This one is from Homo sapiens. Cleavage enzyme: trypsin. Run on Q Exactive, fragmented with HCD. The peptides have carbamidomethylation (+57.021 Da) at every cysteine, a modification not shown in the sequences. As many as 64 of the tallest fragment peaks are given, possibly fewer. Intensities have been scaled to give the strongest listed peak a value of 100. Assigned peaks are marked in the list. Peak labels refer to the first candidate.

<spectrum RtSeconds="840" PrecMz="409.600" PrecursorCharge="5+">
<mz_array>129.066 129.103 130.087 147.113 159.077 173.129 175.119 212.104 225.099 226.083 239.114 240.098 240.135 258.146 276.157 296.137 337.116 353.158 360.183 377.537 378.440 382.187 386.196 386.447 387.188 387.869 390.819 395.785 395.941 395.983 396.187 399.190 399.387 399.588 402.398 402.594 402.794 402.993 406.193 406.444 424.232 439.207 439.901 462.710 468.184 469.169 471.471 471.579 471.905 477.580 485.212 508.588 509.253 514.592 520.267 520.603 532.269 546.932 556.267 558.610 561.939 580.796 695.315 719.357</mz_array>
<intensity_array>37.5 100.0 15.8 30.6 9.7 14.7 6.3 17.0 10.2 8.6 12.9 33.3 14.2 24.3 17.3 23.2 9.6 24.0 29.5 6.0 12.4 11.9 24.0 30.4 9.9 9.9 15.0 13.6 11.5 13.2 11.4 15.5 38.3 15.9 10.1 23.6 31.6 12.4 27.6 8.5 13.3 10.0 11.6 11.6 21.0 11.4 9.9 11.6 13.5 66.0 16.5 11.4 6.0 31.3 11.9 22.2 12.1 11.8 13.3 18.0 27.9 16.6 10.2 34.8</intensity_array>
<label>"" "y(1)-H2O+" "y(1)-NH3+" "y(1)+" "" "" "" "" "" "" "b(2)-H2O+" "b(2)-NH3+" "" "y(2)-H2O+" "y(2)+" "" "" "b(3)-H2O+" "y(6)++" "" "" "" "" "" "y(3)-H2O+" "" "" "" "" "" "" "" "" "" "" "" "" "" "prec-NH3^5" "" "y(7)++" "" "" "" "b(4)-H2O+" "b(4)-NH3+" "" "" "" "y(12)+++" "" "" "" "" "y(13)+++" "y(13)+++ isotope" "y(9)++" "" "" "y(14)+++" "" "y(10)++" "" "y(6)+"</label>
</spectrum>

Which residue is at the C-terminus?
Lysine (K).

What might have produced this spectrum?
QQNDQNRPSEKGEKEEK
Estimated confidence: 99%

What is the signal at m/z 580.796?
m/z 580.796 is labelled y(10)++, which refers to the last 10 residues (PSEKGEKEEK), charge 2+.

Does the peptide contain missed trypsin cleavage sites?
2, on the C-terminal side of K11 and K14.